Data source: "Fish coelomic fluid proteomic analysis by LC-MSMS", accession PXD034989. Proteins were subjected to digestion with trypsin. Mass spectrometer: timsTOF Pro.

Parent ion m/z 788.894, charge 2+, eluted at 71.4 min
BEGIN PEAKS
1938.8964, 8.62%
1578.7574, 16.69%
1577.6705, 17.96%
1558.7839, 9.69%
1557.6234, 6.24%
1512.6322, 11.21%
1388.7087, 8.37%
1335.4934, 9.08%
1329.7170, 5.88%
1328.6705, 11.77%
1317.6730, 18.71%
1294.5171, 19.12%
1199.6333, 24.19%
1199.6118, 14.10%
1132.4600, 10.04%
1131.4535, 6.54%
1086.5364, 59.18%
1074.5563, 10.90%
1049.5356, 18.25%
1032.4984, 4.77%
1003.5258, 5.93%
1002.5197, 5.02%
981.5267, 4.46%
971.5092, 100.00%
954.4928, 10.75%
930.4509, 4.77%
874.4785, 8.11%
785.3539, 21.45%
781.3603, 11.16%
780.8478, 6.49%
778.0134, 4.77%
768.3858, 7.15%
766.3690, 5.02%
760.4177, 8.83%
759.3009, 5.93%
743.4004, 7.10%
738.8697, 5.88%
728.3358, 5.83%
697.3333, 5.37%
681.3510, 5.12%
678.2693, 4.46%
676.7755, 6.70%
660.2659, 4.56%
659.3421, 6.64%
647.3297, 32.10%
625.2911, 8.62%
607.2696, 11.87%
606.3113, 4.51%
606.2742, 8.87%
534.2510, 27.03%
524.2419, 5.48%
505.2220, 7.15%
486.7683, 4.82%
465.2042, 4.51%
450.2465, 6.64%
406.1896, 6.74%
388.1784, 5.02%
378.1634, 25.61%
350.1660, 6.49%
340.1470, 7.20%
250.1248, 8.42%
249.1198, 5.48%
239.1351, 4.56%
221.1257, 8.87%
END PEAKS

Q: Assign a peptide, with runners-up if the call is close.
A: TFEIDPNLLQSDGK (99%)

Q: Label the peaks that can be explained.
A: 971.5092: y9, 1086.5364: y10, 647.3297: y6, 534.2510: y5, 378.1634: b3, 1199.6333: y11, 1328.6705: y12, 954.4928: y9-NH3, 221.1257: a2, 606.2742: b5, 760.4177: y7, 743.4004: y7-NH3, 406.1896: y4, 350.1660: a3, 249.1198: b2, 388.1784: y4-H2O, 930.4509: b8

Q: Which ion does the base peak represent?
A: That's y9 at m/z 971.5092, in other words the last 9 residues (PNLLQSDGK), charge 1+.